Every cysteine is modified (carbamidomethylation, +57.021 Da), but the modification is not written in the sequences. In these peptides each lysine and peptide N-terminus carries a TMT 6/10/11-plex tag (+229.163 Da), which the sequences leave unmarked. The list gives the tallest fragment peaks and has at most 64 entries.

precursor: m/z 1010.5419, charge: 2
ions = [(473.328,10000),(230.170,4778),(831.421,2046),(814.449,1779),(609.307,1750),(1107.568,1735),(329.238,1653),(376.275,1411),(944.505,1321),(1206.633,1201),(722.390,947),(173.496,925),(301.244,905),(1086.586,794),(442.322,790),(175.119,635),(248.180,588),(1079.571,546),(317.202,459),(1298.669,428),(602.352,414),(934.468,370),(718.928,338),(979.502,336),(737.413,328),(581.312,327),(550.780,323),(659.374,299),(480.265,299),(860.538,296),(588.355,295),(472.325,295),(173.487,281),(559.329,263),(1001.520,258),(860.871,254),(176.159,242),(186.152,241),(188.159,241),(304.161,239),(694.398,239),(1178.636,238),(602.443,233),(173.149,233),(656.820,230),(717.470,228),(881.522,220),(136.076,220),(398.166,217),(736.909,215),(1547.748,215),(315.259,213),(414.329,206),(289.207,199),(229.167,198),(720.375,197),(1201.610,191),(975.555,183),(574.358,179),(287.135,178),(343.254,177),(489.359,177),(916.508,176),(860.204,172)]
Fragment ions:
376.275 y1 +K
473.328 y2 +P
588.355 y3 +D
814.449 y5 +PE
329.238 b1 +V
442.322 b2 +L
602.352 b3 +C
659.374 b4 +G
831.421 b6 +GD
944.505 b7 +L
1107.568 b8 +Y
1206.633 b9 +V
1547.748 b12 +PED
301.244 a1
414.329 a2
574.358 a3
916.508 a7
1079.571 a8
1178.636 a9
136.076 imm(Y)
230.170 tag ion
Peptide: VLCGGDLYVPEDPK
Certainty: 99%
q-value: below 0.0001 | From protein: 4-trimethylaminobutyraldehyde dehydrogenase (ALDH9A1, Q29228) | Neutral mass: 2019.069 Da

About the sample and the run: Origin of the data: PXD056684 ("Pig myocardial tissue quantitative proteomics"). Source organism: Sus scrofa domesticus. Protein cleavage by trypsin. Peptides were fragmented with HCD and the spectra were recorded on Orbitrap Fusion.